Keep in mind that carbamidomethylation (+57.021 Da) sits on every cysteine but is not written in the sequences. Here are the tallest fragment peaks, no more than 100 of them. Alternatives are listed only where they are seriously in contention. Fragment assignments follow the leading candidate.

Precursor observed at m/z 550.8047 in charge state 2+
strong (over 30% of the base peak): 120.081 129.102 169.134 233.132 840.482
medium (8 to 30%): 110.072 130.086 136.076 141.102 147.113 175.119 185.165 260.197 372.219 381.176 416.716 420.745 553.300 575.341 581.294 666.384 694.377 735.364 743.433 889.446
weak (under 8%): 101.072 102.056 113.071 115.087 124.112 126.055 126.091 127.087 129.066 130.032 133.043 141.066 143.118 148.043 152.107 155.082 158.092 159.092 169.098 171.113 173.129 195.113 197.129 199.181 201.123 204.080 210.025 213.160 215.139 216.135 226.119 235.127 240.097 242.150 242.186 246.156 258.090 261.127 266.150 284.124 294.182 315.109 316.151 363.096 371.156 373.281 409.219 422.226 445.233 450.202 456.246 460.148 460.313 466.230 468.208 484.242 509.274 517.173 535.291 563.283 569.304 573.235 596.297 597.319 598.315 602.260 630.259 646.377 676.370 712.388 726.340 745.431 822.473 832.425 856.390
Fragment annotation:
147.113: y1 +K
260.197: y2 +L
373.281: y3 +L
460.313: y4 +S
575.341: y5 +D
646.377: y6 +A
743.433: y7 +P
372.219: y7++
840.482: y8 +P
420.745: y8++
261.127: b2 +M(+15.99)I
129.102: y1-H2O
130.086: y1-NH3
242.186: y2-H2O
822.473: y8-H2O
197.129: b2-CH4SO
294.182: b3-CH4SO
233.132: a2
266.150: internal-PPA
284.124: internal-PAD
316.151: internal-DSL
371.156: internal-PADS
381.176: internal-PPAD
468.208: internal-PPADS
484.242: internal-PADSL
581.294: internal-PPADSL
Proposed sequence: M(+15.99)IPPADSLLK
Confidence: 99%
Other possibilities: none
Formula: C49H85N11O15S | Monoisotopic mass: 1099.5947 Da | From protein: Axonemal dynein light intermediate polypeptide 1 (DNALI1, O14645) | Organism: Homo sapiens

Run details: In terms of species, the sample is from Homo sapiens. Recorded for this sample: material: ejaculated spermatozoa. The peptides result from digestion with trypsin. Fragmentation method: HCD.